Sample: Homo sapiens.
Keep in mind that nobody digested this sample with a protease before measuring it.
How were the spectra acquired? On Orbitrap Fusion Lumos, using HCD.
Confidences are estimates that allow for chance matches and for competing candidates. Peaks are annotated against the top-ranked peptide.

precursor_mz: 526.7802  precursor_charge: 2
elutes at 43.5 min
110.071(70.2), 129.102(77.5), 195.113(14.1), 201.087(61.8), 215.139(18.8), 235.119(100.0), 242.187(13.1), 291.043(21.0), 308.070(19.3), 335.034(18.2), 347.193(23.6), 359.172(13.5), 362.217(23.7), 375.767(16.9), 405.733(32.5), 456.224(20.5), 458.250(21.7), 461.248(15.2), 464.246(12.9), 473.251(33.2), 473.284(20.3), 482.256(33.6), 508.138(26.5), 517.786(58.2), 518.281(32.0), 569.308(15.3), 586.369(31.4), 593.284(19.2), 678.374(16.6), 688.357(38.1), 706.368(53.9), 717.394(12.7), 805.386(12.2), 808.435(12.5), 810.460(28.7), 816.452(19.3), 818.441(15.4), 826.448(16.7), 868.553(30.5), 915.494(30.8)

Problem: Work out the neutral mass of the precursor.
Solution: Neutral mass: 1051.546 Da; formula: (m/z − 1.00728) × 2.

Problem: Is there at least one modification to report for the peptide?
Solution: None to report.

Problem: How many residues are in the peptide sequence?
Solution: Residue count: 9.

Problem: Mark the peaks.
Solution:
mz,ion
347.19,y3 +KEA
717.39,y6 +WAL
818.44,y7 +T
915.49,y8 +P
458.25,y8^2
235.12,b2 +HP
593.28,b5 +TWA
706.37,b6 +L
482.26,b8^2 +KE
201.09,y2-H2O
688.36,b6-H2O
816.45,b7-H2O
473.25,b8-H2O^2
678.37,a6
242.19,int LK
359.17,int TWA
456.22,int PTWA
569.31,int PTWAL
110.07,imm H

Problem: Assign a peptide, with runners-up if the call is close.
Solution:
- HPTWALKEA, probability 99%

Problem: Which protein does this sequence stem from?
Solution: BOS complex subunit NOMO1 (NOMO1, Q15155), residues 187 to 195; it is shared, with other genes numbering 2.